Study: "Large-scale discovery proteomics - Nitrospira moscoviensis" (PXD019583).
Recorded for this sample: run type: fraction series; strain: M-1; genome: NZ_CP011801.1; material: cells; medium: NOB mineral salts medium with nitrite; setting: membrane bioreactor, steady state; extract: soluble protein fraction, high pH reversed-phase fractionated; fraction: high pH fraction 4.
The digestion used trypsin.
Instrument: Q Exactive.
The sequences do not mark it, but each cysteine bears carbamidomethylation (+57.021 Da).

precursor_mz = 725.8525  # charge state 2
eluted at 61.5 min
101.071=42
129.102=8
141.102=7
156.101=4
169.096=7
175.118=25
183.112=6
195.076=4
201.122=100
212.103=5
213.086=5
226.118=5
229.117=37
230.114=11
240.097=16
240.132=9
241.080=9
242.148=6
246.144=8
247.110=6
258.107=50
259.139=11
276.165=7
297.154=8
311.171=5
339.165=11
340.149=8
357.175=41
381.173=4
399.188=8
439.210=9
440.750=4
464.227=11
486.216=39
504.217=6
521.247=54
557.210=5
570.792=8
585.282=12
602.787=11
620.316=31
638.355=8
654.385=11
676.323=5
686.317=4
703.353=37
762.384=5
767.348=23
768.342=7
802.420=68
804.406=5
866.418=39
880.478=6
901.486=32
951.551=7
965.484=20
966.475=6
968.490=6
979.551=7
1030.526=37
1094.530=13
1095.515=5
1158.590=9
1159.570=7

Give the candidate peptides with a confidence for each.
DIQEVVM(+15.99)VGGMTR (prob. 99%)

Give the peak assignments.
101.071: Q immonium
175.118: y1+
201.122: a2+
229.117: b2+
230.114: QE-CO internal
240.097: QE-H2O internal
242.148: IQ internal
247.110: VM(+15.99) internal
258.107: QE internal
259.139: y2-NH3+
276.165: y2+
339.165: b3-H2O+
340.149: b3-NH3+
357.175: b3+
464.227: y4+
486.216: b4+
504.217: y5-NH3+
521.247: y5+
585.282: b5+
602.787: y11-H2O++
620.316: y6+
703.353: y7-CH4SO+
767.348: y7+
802.420: y8-CH4SO+
866.418: y8+
901.486: y9-CH4SO+
965.484: y9+
1030.526: y10-CH4SO+
1094.530: y10+
1158.590: y11-CH4SO+

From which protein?
Chaperone protein DnaK (dnaK, A0A0K2GDF1), residues 328 to 340.

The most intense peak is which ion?
Ion a2+ is the peak at m/z 201.122: the first 2 residues (DI), charge 1+, minus CO.